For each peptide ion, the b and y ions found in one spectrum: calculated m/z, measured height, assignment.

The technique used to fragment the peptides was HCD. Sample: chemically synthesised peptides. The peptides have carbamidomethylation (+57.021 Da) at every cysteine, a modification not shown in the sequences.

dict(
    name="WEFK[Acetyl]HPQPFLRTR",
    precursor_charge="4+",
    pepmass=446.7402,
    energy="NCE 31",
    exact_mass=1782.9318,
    mz=[175.119,316.129,338.866,384.553,395.240,441.254,459.269,490.277,507.796,533.291,576.325,661.378,789.473,1014.584],
    intensity=[2,2,10,10,25,9,7,9,100,7,29,11,10,1],
    assignment=["y1","b2","y8 3+","y9 3+","y6 2+","y10 3+","y7 2+","y11 3+","y8 2+","y12 3+","y9 2+","y10 2+","y6","y8"]
)

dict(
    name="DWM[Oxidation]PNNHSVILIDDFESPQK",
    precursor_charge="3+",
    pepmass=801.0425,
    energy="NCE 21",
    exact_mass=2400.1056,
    mz=[147.113,302.114,372.224,449.149,459.256,539.756,549.227,588.299,596.298,605.769,652.840,662.311,718.853,735.367,776.367,833.880,850.394,907.414,965.421,971.936,976.989,1015.452,1050.507,1078.505,1097.447,1191.589,1210.531,1304.673,1323.615,1436.699],
    intensity=[7,16,18,26,29,10,14,17,13,61,8,83,31,17,7,11,28,4,100,14,97,11,35,58,22,24,27,9,25,5],
    assignment=["y1","b2","y3","b3","y4","y9 2+","b9 2+","y5","y10 2+","b10 2+","y11 2+","b11 2+","b12 2+","y6","b13 2+","b14 2+","y7","b15 2+","y8","b16 2+","y17 2+","b17 2+","y18 2+","y9","b9","y10","b10","y11","b11","b12"]
)

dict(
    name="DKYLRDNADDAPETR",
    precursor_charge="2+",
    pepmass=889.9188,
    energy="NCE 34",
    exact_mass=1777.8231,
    mz=[175.119,244.129,276.167,407.193,502.262,520.277,573.299,603.773,630.284,639.291,676.378,686.826,688.326,768.358,791.405,803.353,832.405,874.390,905.448,976.485,988.433,1091.512,1103.460,1206.539,1277.576,1503.671],
    intensity=[19,6,53,6,11,2,100,2,2,1,6,2,24,4,7,3,46,3,2,4,8,25,7,39,7,7],
    assignment=["y1","b2","y2","b3","y4","b4","y5","b10 2+","y11 2+","b11 2+","b5","y12 2+","y6","y13 2+","b6","y7","y14 2+","y8","b7","b8","y9","b9","y10","b10","b11","b13"]
)

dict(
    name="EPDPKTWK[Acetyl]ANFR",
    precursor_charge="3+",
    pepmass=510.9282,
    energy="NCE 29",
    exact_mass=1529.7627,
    mz=[175.119,227.103,254.137,322.187,339.190,432.230,436.230,507.267,546.801,595.327,652.841,677.373,863.452,964.500],
    intensity=[5,2,2,9,8,5,30,100,10,49,4,26,6,10],
    assignment=["y1","b2","y4 2+","y2","y5 2+","y6 2+","y3","y4","y8 2+","y9 2+","y10 2+","y5","y6","y7"]
)

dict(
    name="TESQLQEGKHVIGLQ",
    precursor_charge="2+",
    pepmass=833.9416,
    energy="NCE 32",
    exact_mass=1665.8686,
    mz=[147.076,231.098,260.160,317.182,318.130,430.266,446.188,559.272,569.778,619.312,666.393,675.854,704.365,718.896,760.907,816.373,851.510,980.552,1108.611,1221.695,1237.617,1350.701,1436.786],
    intensity=[92,100,27,26,24,29,30,28,36,31,25,27,33,29,19,25,40,38,24,44,36,18,16],
    assignment=["y1","b2","y2","y3","b3","y4","b4","b5","b10 2+","b11 2+","y6","b12 2+","b13 2+","y13 2+","b14 2+","b7","y8","y9","y10","y11","b11","b12","y13"]
)

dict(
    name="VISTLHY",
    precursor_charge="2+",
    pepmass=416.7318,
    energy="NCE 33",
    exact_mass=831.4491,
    mz=[182.081,213.160,319.140,432.224,533.272,620.304,733.388],
    intensity=[5,12,100,13,6,51,8],
    assignment=["y1","b2","y2","y3","y4","y5","y6"]
)

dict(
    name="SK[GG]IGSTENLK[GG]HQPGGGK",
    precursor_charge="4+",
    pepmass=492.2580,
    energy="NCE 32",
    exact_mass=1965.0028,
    mz=[147.113,204.134,208.119,261.156,318.177,330.177,340.677,383.876,415.230,443.261,461.746,500.283,508.590,518.288,543.289,546.285,569.292,575.310,587.315,639.831,680.347,688.362,690.355,712.368,733.871,762.382,818.924,922.485,931.448],
    intensity=[8,11,8,11,19,29,8,3,100,17,21,6,3,20,10,7,7,37,10,21,25,12,18,4,18,61,8,8,4],
    assignment=["y1","y2","y5 2+","y3","y4","b2","y7 2+","y10 3+","y5","b3","y8 2+","b4","y14 3+","y9 2+","y6","y15 3+","b14 3+","y10 2+","b5","y11 2+","y7","b6","y12 2+","b11 2+","y13 2+","y14 2+","y15 2+","y8","b8"]
)

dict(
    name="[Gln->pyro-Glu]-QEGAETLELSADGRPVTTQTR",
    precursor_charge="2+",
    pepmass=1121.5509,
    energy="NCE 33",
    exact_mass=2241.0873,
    mz=[175.119,276.167,298.103,369.140,404.225,498.183,505.273,565.799,599.231,601.318,606.321,644.834,701.376,712.315,765.897,802.442,822.439,841.357,872.963,954.441,1001.514,1015.564,1440.660],
    intensity=[61,11,22,61,11,39,17,17,56,6,22,11,61,17,6,100,11,22,33,6,28,33,17],
    assignment=["y1","y2","b3","b4","y3","b5","y4","y10 2+","b6","y11 2+","y5","y12 2+","y13 2+","b7","y14 2+","y7","y15 2+","b8","y16 2+","b9","y19 2+","y9","b14"]
)

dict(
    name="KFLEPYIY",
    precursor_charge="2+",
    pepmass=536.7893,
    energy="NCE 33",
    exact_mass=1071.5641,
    mz=[182.081,276.171,295.165,389.255,518.297,555.281,615.350,778.413,891.497],
    intensity=[100,3,18,8,33,4,26,92,32],
    assignment=["y1","b2","y2","b3","b4","y4","b5","b6","b7"]
)

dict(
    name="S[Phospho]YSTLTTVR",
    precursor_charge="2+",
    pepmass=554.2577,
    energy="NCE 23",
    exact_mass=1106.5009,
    mz=[175.119,274.187,331.069,375.235,418.101,476.283,589.367,690.414,777.446],
    intensity=[15,9,47,24,24,87,66,82,100],
    assignment=["y1","y2","b2","y3","b3","y4","y5","y6","y7"]
)

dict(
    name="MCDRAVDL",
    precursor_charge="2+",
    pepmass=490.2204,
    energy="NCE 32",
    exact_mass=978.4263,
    mz=[132.102,247.129,282.107,292.078,317.625,424.673,563.206,573.336,634.244,688.362,733.312,848.393],
    intensity=[28,31,3,8,7,10,12,9,21,41,28,100],
    assignment=["y1","y2","b4 2+","b2","b5 2+","b7 2+","b4","y5","b5","y6","b6","y7"]
)

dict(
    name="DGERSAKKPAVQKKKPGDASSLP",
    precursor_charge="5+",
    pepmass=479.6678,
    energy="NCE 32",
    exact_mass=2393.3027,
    mz=[116.071,436.733,474.256,485.259,520.778,564.325,570.312,616.269,634.341,641.025,664.704,693.715,698.389,722.726,744.363,872.458],
    intensity=[100,16,1,2,8,2,6,2,4,1,4,5,2,26,9,6],
    assignment=["y1","b8 2+","y5","b9 2+","b10 2+","y11 2+","b11 2+","b6","b12 2+","b18 3+","b19 3+","b20 3+","b13 2+","b21 3+","b7","b8"]
)

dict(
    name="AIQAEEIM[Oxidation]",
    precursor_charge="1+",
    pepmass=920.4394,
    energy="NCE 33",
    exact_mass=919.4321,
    mz=[166.053,185.128,279.137,313.187,384.224,408.180,513.267,537.222,608.260,642.309,736.318,755.393],
    intensity=[69,27,61,100,51,5,28,4,3,31,2,3],
    assignment=["y1","b2","y2","b3","b4","y3","b5","y4","y5","b6","y6","b7"]
)